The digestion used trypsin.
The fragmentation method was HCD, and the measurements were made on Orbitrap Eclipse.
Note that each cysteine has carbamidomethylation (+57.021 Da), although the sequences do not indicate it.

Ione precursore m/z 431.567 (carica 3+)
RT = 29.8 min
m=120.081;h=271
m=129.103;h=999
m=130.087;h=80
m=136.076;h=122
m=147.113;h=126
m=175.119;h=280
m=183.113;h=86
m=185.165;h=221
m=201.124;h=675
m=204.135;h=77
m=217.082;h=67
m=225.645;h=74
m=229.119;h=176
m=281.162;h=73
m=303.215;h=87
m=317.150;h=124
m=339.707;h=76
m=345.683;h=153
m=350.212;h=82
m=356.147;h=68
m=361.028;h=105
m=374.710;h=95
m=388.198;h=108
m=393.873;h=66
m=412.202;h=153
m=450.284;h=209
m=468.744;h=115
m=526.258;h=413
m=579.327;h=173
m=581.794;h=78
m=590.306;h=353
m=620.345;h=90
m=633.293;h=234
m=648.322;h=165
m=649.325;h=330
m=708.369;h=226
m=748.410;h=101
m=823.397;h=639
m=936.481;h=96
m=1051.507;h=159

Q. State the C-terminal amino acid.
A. R (arginine).

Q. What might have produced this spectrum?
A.
#1 LKDIDEEFKR, very high

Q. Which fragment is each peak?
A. Imm-F 120.081; y1+ 175.119; internal DI-CO 201.124; y3++ 225.645; internal DI 229.119; y4-H2O++ 281.162; y2+ 303.215; y5-H2O++ 345.683; y9+++ 393.873; y6++ 412.202; y3+ 450.284; y7++ 468.744; y8++ 526.258; y4+ 579.327; y9-NH3++ 581.794; y9++ 590.306; y5+ 708.369; y6+ 823.397; y7+ 936.481; y8+ 1051.507